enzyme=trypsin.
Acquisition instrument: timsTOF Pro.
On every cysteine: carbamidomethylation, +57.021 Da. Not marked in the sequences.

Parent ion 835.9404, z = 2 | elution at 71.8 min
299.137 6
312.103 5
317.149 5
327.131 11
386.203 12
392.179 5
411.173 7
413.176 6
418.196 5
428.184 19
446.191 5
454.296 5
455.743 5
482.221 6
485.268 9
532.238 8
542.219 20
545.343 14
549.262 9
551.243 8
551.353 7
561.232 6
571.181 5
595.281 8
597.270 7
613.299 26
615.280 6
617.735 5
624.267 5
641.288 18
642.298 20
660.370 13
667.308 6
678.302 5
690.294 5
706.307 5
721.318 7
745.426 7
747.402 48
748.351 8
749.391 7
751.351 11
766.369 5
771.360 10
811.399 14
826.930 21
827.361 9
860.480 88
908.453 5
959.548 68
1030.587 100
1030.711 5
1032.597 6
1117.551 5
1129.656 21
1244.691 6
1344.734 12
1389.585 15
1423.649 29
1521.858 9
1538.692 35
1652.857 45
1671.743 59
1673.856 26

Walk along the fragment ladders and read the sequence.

The neutral mass is 1669.866 Da for the 2+ precursor at m/z 835.9404.

The y series goes from the C-terminus, and its starting value is water plus a proton (19.018):
y 545.343: +526.325 = unidentified residues
y 660.370: +115.027 = D
y 747.402: +87.032 = S
y 860.480: +113.078 = L/I
y 959.548: +99.068 = V
y 1030.587: +71.039 = A
y 1129.656: +99.069 = V
y 1344.734: +215.078 = a gap that could be N + T, or Q + S
Between the last y ion and the whole peptide (MH+): 326.14 = possibly Y + Y

With a proton (1.007) as the starting point, the b ladder from the N-terminus reads:
b2 327.131: +326.124 = possibly Y + Y
b3 428.184: +101.053 = T
b4 542.219: +114.035 = N
b5 641.288: +99.069 = V
b7 811.399: +170.111 = a gap that could be A + V, or G + L/I

These steps get as far as {326.124}TNVAVLSD{526.325}, leaving the gaps open. L stands for leucine or isoleucine, which have the same mass.

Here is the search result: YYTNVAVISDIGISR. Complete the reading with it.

The gap of 326.124 is YY, calculated 326.127.
The gap of 526.325 is IGISR, calculated 526.323.
The peptide's calculated mass is 1669.868 Da.

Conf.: 0.99
What each peak is: y5+ at 545.34; y6+ at 660.37; y7+ at 747.40; y8+ at 860.48; y9+ at 959.55; y10+ at 1030.59; y11+ at 1129.66; y13+ at 1344.73; b2+ at 327.13; b3+ at 428.18; b4+ at 542.22; b5+ at 641.29; b7+ at 811.40; b5-NH3+ at 624.27; a2+ at 299.14; a5+ at 613.30; precursor-H2O++ at 826.93; internal TNVA at 386.20